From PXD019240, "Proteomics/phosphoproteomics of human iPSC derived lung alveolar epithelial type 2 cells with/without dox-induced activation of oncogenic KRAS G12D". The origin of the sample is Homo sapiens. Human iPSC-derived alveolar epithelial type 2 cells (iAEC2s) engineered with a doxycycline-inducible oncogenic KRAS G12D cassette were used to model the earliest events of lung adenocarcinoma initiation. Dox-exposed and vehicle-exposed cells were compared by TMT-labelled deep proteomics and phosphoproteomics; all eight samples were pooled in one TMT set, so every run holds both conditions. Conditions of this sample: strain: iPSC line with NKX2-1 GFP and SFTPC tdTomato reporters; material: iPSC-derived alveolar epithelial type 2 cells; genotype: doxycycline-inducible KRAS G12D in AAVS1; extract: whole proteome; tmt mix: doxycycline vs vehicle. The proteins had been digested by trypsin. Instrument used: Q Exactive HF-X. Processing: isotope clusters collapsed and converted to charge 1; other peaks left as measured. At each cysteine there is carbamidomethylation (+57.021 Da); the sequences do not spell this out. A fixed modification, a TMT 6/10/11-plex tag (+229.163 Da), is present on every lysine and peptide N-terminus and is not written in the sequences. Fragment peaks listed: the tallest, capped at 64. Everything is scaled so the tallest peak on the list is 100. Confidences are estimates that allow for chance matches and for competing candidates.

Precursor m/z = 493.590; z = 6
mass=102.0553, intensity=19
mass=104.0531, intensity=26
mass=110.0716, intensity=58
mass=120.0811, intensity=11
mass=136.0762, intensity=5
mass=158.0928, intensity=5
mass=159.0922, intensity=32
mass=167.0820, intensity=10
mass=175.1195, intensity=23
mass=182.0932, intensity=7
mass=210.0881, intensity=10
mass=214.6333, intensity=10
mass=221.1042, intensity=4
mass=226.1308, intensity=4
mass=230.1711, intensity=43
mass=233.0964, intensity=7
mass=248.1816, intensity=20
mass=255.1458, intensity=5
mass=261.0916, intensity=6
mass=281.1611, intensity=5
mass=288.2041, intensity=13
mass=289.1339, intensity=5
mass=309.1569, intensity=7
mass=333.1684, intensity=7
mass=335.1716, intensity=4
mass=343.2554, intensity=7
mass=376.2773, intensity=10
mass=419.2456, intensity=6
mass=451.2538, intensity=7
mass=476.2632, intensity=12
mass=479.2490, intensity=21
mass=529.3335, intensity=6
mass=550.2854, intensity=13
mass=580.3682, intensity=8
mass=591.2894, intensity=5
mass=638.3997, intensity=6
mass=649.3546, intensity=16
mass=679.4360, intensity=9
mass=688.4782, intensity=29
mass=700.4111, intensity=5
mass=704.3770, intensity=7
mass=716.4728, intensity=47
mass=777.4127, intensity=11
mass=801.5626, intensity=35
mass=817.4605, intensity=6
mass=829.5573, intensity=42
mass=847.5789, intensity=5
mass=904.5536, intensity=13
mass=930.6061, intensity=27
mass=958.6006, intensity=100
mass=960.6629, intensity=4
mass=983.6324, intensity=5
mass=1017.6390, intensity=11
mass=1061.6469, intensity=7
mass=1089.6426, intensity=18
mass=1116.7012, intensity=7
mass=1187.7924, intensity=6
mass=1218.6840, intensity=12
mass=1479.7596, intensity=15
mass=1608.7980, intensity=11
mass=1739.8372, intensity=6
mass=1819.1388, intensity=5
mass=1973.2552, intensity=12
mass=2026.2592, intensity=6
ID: EKLEMEMEAARHEHQVMLMR - 99%
Molecular formula: C119[13C]8H212N34[15N]2O36S4 | Explained intensity: 60% | Backbone bonds with an ion: 10 of 19 | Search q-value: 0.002 | Protein match: Non-POU domain-containing octamer-binding protein (NONO, Q15233) | Location: 294-313 | Measured neutral mass: 2955.496 Da | Residues the ladder does not order: E1-K2, M7-H14, L18-M19
Annotated peaks: y1 (175.1195); y3 (419.2456); y4 (550.2854); y5 (649.3546); y6 (777.4127); b2 (716.4728); b3 (829.5573); b4 (958.6006); b5 (1089.6426); b6 (1218.6840); y1-NH3 (158.0928); y2-NH3 (289.1339); a2 (688.4782); a3 (801.5626); a4 (930.6061); a5 (1061.6469); EM-CO internal (233.0964); EM internal (261.0916); imm E (102.0553); imm M (104.0531); imm H (110.0716); cleaved tag (230.1711)